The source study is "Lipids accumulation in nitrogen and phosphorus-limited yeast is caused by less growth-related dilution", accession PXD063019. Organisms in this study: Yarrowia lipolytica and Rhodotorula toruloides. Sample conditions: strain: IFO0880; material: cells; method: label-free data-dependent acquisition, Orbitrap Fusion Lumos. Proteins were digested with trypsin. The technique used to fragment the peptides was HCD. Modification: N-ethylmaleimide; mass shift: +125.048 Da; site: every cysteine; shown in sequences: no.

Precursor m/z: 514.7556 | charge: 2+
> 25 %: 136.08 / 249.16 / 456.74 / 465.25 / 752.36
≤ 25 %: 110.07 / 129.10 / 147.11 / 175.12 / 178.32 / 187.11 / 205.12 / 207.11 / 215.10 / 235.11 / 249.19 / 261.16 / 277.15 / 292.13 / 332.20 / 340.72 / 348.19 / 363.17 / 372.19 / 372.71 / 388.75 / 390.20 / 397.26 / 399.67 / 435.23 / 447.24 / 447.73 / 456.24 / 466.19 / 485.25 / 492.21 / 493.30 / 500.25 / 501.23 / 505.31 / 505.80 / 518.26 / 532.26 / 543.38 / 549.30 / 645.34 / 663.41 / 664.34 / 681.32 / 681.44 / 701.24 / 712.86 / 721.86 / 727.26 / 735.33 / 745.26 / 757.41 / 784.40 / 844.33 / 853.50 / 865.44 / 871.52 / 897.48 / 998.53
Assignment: YLAYQENK (99%)
Modifications: none
Precursor mass error: -0.8 ppm
Explained intensity: 58%
Bond coverage: 7 of 7
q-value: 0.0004
Precursor neutral mass: 1027.497 Da
Specificity: one end was not made by the enzyme
Residues whose order the peaks leave open: none
Peak labels: y1-H2O 129.10 | immonium Y 136.08 | y1 147.11 | int. AY-CO 207.11 | int. AY 235.11 | a2 249.16 | y2 261.16 | b2 277.15 | int. YQ 292.13 | b3 348.19 | int. AYQ 363.17 | y3-H2O 372.19 | y3 390.20 | y4-H2O 500.25 | y4-NH3 501.23 | y4 518.26 | y5 681.32 | y6-NH3 735.33 | y6 752.36 | y7 865.44